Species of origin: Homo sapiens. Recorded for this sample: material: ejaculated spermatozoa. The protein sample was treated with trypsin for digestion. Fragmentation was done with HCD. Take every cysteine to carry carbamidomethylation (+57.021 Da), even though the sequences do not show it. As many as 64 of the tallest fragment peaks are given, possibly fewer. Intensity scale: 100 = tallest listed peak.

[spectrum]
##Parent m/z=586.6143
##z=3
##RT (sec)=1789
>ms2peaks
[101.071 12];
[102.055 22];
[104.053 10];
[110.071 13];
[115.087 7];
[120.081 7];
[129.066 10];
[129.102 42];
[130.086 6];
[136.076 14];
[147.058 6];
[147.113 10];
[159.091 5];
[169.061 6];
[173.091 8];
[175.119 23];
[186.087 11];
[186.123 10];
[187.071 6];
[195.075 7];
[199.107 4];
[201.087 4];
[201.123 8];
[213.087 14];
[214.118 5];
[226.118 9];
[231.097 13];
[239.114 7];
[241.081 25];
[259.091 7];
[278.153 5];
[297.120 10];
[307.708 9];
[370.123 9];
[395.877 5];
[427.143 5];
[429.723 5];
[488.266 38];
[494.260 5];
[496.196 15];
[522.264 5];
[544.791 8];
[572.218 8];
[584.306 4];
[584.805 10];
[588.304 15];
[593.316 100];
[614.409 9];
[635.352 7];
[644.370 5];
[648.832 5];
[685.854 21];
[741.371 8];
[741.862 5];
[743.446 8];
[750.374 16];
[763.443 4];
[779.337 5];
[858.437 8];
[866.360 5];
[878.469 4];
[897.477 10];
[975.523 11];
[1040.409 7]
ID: EEEGQPTEEDLGLRR [0.99]
PTMs: none
Chemical formula: C71H116N22O30
Monoisotopic mass: 1756.8228 Da
Error: -1.0 ppm
Cleavages seen: 7 of 14
From protein: Protein FAM170A (FAM170A, A1A519)
Position in protein: 298-312
Protein's organism: Homo sapiens
Precursor neutral mass: 1756.821 Da
Fragment matches: {"593.32": "y10++", "241.08": "b2-H2O", "175.12": "y1", "102.06": "a1", "685.85": "y12++", "750.37": "y13++", "231.10": "a2", "101.07": "immonium Q", "186.09": "int. GQ", "584.81": "y10-NH3++", "614.41": "y5", "307.71": "y5++", "226.12": "int. QP", "370.12": "b3-H2O", "572.22": "int. PTEED", "741.37": "y13-H2O++", "544.79": "y9++", "259.09": "b2", "169.06": "int. EG-H2O", "187.07": "int. EG", "648.83": "y11-NH3++", "741.86": "y13-NH3++", "427.14": "b4-H2O", "494.26": "y8++", "199.11": "int. PT", "584.31": "y10-H2O++"}